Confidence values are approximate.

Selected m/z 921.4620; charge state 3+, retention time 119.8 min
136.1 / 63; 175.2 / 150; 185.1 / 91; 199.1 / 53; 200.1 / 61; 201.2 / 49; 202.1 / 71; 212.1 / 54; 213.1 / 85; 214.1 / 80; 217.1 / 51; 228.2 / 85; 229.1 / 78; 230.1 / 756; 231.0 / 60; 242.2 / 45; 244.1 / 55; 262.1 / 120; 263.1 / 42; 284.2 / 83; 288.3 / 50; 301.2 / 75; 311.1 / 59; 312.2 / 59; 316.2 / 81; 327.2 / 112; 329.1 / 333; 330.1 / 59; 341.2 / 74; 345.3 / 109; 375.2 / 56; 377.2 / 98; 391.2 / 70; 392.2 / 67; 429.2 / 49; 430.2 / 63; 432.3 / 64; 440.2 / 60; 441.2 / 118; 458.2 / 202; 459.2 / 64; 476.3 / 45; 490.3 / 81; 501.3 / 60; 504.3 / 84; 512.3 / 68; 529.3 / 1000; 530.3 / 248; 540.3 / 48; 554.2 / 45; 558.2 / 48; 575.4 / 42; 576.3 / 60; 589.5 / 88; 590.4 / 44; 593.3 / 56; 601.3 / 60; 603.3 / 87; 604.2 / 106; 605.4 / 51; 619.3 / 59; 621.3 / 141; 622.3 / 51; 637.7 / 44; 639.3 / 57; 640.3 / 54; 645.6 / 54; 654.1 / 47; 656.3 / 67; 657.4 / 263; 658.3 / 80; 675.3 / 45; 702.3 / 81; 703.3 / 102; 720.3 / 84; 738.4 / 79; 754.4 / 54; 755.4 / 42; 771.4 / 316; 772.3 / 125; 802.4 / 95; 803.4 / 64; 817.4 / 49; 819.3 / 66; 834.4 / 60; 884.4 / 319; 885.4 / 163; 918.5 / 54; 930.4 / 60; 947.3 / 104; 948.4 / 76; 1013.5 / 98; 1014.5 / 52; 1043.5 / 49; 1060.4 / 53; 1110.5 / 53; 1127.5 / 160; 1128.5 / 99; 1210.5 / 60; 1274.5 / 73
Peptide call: DNVEYVNLISEVIM[+15.9949]NELNQPSGLR, 0.99
Calculated monoisotopic mass: 2761.3593 Da | Precursor mass error: +1.8 ppm | From protein: Uncharacterized protein (SPN3US_0047, G5DEE0) | Residues: 485-508 | Taxon: Salmonella phage
Fragment assignments:
mz,ion
529.3,y5
230.1,b2
329.1,b3
884.4,y8
771.4,y7
657.4,y6
530.3,y5 M+1
458.2,b4
885.4,y8 M+1
1127.5,y10
175.2,y1
621.3,b5
772.3,y7 M+1
441.2,b4-NH3
327.2,y3-H2O
345.3,y3
604.2,b5-NH3
947.3,b8
703.3,b6-NH3
1128.5,y10 M+1
1013.5,y9
603.3,b5-H2O
720.3,b6
702.3,b6-H2O
658.3,y6 M+1
948.4,b8 M+1
301.2,a3
1274.5,y11
202.1,a2
512.3,y5-NH3
459.2,b4 M+1
432.3,y4
136.1,Y immonium
834.4,b7
930.4,b8-NH3
440.2,b4-H2O
639.3,y6-H2O
212.1,b2-H2O
754.4,y7-NH3
1014.5,y9 M+1
622.3,b5 M+1
605.4,b5-NH3 M+1
288.3,y2
1043.5,b9-NH3

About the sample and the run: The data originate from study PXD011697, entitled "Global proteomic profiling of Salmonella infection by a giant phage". The sample analysed here came from Salmonella phage SPN3US. The sample: material: cells; medium: M9CA medium with glucose. Protein digestion was performed with trypsin. Which instrument? Orbitrap Fusion Lumos. Fragment m/z values are accurate only to about 0.5.